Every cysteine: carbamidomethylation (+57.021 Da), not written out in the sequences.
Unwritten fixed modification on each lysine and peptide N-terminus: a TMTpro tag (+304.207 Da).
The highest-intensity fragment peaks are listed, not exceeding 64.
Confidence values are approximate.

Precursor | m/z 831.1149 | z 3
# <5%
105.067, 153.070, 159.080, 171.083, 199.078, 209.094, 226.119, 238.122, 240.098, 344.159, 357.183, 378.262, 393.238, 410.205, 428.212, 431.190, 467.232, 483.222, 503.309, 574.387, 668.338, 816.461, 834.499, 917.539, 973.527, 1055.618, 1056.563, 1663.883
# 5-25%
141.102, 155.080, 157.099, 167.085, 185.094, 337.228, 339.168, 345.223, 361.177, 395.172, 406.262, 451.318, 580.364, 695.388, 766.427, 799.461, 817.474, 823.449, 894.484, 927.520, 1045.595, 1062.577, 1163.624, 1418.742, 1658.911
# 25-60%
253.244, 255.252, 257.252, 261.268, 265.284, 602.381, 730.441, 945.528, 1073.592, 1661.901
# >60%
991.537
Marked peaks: {"185.094": "int PS", "226.119": "int QP", "344.159": "int QSQ", "378.262": "a1", "406.262": "b1", "428.212": "int PSATA", "451.318": "y1", "503.309": "b2", "574.387": "a3", "580.364": "y2", "602.381": "b3", "668.338": "int PVQSQQ", "695.388": "y3", "730.441": "b4", "766.427": "y4", "799.461": "b5-H2O", "817.474": "b5", "823.449": "y5", "894.484": "y6", "917.539": "a6", "927.520": "b6-H2O", "945.528": "b6", "973.527": "y7-H2O", "991.537": "y7", "1045.595": "a7", "1056.563": "b7-NH3", "1062.577": "y8", "1073.592": "b7", "1163.624": "y9", "1418.742": "y12"}
Sequence: TPVQSQQPSATAPAGADEK, confident, 99%
Molecular formula: C94[13C]14H177N25[15N]4O37; Theoretical neutral mass: 2490.3211 Da; Mass error: +0.7 ppm; Bond coverage: 16 of 18; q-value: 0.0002; Observed mass: 2490.323 Da; Order taken from the database: P8-A10

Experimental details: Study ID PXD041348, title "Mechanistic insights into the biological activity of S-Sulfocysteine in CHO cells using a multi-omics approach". Sample source (organism): Cricetulus griseus. Sample details: run type: fraction series; strain: CHO-K1 GS; material: cells; extract: tryptic peptides, high pH reversed-phase fraction; fraction: fraction 2. Digestion was done with trypsin. Measured on timsTOF Pro.